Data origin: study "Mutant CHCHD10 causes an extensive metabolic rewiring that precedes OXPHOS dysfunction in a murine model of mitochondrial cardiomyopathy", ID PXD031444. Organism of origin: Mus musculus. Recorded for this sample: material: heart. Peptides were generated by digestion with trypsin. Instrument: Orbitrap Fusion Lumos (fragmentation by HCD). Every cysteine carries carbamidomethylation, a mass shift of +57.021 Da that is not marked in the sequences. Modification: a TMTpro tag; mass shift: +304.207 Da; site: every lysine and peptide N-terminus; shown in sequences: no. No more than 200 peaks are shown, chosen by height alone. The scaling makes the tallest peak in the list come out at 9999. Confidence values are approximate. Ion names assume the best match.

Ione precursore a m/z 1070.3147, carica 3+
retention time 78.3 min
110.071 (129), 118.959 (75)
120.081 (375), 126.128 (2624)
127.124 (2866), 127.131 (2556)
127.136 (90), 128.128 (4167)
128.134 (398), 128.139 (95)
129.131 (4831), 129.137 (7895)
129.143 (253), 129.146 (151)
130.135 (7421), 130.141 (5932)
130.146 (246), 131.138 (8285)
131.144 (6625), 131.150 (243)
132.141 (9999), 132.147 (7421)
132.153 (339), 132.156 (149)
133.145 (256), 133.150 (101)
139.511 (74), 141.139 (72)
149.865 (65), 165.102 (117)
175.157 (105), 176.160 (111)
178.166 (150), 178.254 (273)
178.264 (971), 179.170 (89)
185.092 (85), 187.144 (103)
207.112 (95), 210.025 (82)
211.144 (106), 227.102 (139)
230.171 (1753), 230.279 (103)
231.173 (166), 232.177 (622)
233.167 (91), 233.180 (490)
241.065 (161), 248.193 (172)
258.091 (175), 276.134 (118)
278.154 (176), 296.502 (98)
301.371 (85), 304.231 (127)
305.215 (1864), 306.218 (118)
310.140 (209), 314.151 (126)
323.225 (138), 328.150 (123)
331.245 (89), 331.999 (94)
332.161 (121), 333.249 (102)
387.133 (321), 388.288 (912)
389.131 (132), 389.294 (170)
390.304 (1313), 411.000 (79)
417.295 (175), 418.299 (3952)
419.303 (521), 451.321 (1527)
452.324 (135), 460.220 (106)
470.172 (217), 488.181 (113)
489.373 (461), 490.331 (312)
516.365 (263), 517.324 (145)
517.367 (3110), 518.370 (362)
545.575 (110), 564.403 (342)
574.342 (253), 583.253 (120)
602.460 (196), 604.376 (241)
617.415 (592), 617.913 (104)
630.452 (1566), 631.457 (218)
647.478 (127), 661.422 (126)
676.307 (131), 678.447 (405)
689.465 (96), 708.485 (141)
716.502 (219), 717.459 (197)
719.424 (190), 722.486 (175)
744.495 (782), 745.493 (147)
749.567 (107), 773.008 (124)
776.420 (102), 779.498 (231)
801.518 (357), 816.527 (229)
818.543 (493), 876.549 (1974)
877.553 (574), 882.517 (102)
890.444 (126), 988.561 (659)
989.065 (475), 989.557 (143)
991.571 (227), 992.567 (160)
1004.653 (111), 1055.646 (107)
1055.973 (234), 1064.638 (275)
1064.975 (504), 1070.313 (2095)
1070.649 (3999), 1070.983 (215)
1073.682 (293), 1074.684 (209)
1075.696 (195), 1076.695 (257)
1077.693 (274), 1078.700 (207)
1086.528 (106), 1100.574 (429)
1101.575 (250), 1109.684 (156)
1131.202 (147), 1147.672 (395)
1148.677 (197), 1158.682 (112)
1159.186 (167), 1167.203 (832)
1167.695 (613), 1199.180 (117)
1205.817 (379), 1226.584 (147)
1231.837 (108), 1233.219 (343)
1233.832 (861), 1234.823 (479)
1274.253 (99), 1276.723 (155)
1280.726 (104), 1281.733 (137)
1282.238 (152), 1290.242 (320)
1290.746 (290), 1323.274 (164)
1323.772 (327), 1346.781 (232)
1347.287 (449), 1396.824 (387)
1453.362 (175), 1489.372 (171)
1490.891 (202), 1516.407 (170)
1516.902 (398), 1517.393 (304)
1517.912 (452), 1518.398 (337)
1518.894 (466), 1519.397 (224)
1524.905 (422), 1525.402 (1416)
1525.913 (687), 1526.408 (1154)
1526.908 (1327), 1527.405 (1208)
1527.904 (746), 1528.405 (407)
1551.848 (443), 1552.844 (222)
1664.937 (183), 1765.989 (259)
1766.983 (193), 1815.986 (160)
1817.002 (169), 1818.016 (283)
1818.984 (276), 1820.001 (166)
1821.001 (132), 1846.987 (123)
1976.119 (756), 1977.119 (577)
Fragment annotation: 451.321: y1 +K | 564.403: y2 +I | 678.447: y3 +N | 779.498: y4 +T | 876.549: y5 +P | 991.571: y6 +D | 1147.672: y7 +R | 574.342: y7^2+ | 1276.723: y8 +E | 1551.848: y10 +FQ | 776.420: y10^2+ | 1664.937: y11 +I | 1765.989: y12 +T | 1976.119: y14 +PI | 988.561: y14^2+ | 1233.219: y16^2+ +GK | 1290.242: y17^2+ +N | 1346.781: y18^2+ +I | 418.299: b1 +L | 517.367: b2 +V | 630.452: b3 +I | 744.495: b4 +N | 801.518: b5 +G | 1233.832: b6 +K | 617.415: b6^2+ | 722.486: b8^2+ +PI | 773.008: b9^2+ +T | 1109.684: b14^2+ | 1167.203: b15^2+ +D | 1323.274: b18^2+ +PTN | 661.422: y3-NH3 | 1281.733: y17-NH3^2+ | 1158.682: b15-NH3^2+ | 390.304: a1 | 489.373: a2 | 602.460: a3 | 716.502: a4 | 1064.638: precursor-NH3^3+ | 1070.313: precursor^3+ | 211.144: int PI | 276.134: int FQ | 490.331: int GK | 604.376: int NGK | 717.459: int INGK | 120.081: Imm-F | 305.215: intact tag | 126.128: reporter ion | 127.124: reporter ion | 127.131: reporter ion | 127.136: reporter ion | 128.128: reporter ion | 128.134: reporter ion | 128.139: reporter ion | 129.131: reporter ion | 129.137: reporter ion | 129.143: reporter ion | 129.146: reporter ion | 130.135: reporter ion | 130.141: reporter ion | 130.146: reporter ion | 131.138: reporter ion | 131.144: reporter ion | 131.150: reporter ion | 132.141: reporter ion | 132.147: reporter ion | 132.153: reporter ion | 133.145: reporter ion | 133.150: reporter ion | 306.218: intact tag isotope | 419.303: b1 isotope | 452.324: y1 isotope | 518.370: b2 isotope | 617.913: b6^2+ isotope | 631.457: b3 isotope | 745.493: b4 isotope | 877.553: y5 isotope | 989.065: y14^2+ isotope | 992.567: y6 isotope | 1064.975: precursor-NH3^3+ isotope | 1070.649: precursor^3+ isotope | 1070.983: precursor^3+ 2nd isotope | 1148.677: y7 isotope | 1159.186: b15-NH3^2+ isotope | 1167.695: b15^2+ isotope | 1282.238: y17-NH3^2+ isotope | 1290.746: y17^2+ isotope | 1323.772: b18^2+ isotope | 1347.287: y18^2+ isotope | 1552.844: y10 isotope | 1766.983: y12 isotope | 1977.119: y14 isotope
Candidate: LVINGKPITIFQERDPTNIK
Posterior probability: 0.99
Elemental formula: C128[13C]21H249N31[15N]6O39; Monoisotopic mass: 3207.9165 Da; Error: +1.8 ppm; Explained intensity: 80%; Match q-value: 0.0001